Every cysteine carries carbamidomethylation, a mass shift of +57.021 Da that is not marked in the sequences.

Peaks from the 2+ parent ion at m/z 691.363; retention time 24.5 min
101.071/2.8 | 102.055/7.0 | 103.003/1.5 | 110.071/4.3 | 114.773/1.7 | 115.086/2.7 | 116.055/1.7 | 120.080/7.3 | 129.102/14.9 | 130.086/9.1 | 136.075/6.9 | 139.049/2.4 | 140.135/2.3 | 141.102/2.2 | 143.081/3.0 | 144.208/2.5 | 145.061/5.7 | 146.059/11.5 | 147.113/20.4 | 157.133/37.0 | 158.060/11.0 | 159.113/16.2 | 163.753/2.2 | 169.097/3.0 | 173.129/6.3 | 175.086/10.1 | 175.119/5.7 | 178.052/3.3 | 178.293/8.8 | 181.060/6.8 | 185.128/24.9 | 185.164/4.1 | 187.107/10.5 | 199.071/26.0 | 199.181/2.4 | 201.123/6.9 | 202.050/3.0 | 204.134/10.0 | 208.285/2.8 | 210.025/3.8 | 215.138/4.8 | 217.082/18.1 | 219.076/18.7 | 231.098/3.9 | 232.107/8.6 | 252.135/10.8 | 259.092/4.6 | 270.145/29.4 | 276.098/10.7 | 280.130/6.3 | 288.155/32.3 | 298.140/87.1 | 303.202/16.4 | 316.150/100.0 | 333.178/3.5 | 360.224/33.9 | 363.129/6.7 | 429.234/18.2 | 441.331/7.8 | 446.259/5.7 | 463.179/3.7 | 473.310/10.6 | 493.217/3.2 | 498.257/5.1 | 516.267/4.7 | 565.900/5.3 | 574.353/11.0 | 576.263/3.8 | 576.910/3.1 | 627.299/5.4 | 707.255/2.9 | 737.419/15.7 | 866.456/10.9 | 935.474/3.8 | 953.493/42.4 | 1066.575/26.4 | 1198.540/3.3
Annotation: 147.113 y1+, 303.202 y3+, 360.224 y4+, 473.310 y5+, 574.353 y6+, 737.419 y7+, 866.456 y8+, 953.493 y9+, 1066.575 y10+, 217.082 b2+, 316.150 b3+, 429.234 b4+, 516.267 b5+, 129.102 y1-H2O+, 130.086 y1-NH3+, 935.474 y9-H2O+, 199.071 b2-H2O+, 298.140 b3-H2O+, 498.257 b5-H2O+, 627.299 b6-H2O+, 102.055 a1+, 288.155 a3+, 159.113 internal-SV-CO, 169.097 internal-SV-H2O, 173.129 internal-LS-CO, 187.107 internal-SV, 201.123 internal-LS, 215.138 internal-TI, 136.075 immonium Y
First choice: (+42.01)-SSVLSEYTIGGVK [almost certain]
Molecular formula: C61H100N14O22
Calculated monoisotopic mass: 1380.7137 Da
Bonds covered: 10 of 12
Species: Xenopus laevis
Observed mass: 1380.711 Da

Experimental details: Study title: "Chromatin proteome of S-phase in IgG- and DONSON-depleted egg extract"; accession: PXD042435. The specimen is from Xenopus laevis. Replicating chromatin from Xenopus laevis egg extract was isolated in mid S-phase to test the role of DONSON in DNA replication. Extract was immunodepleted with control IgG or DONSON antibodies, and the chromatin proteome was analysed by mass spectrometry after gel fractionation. Recorded for this sample: material: egg extract replicating chromatin; fraction: band 05. Enzyme: trypsin. The instrument was Orbitrap Fusion Lumos.